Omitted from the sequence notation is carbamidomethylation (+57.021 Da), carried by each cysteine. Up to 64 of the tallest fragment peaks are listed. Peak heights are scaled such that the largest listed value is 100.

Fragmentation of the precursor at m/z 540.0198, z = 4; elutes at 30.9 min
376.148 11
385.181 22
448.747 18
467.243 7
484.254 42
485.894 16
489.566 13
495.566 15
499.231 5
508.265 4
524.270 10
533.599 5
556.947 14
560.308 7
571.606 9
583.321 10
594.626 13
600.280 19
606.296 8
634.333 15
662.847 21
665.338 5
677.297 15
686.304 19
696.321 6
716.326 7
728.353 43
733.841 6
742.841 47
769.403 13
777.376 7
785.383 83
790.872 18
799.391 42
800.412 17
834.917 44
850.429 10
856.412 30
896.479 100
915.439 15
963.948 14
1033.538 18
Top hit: DLM(ox)IVNMGPHHPSMHGVLR [90%]
PTMs: oxidation on M3 | Chemical formula: C92H149N29O25S3 | Theoretical neutral mass: 2156.0442 Da | Precursor error: +2.7 ppm | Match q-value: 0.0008 | Protein: NAD(P)H-quinone oxidoreductase subunit H, chloroplastic (ndhH, P56753) | Order not shown by the fragments: D1-M3, P9-H10, P12-R19
Peak identities:
y8 896.479
y8^2 448.747
y9 1033.538
y11^2 634.333
y12^2 662.847
y13^2 728.353
y14^2 785.383
y15^2 834.917
y15^3 556.947
b3 376.148
y9-18^2 508.265

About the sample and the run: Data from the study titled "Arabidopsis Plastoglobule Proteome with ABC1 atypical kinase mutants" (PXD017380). The sample material stems from Arabidopsis thaliana. Sample details: strain: Col-0; time: 2.5 weeks growth; medium: soil, 16 hour photoperiod. Cleaved with trypsin. The instrument in this experiment was Q Exactive.